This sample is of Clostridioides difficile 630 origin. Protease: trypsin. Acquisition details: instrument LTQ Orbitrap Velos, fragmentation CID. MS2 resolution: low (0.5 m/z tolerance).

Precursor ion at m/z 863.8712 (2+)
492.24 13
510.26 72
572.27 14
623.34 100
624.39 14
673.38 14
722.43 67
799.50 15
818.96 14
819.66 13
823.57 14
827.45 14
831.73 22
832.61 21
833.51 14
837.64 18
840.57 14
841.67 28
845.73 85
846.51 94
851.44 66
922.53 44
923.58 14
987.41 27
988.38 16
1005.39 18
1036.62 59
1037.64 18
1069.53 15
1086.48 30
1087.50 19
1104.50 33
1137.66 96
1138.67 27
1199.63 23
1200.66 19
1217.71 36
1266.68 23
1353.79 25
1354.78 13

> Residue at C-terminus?
That is lysine (K).

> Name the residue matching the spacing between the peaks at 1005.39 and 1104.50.
For a gap of 99.11, the match is valine (V), with residue mass 99.07.

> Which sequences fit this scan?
{"EDESETNAEVIEM[+15.9949]SK": "99%"}

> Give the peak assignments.
y4-18 492.24, y4 510.26, b5-18 572.27, y5 623.34, y5 M+1 624.39, b6-18 673.38, y6 722.43, y14(2+) 799.50, y7 851.44, y8 922.53, y8 M+1 923.58, b9-18 987.41, b9 1005.39, y9 1036.62, y9 M+1 1037.64, b10-18 1086.48, b10 1104.50, y10 1137.66, y10 M+1 1138.67, b11-18 1199.63, b11-18 M+1 1200.66, b11 1217.71, y11 1266.68, y12 1353.79, y12 M+1 1354.78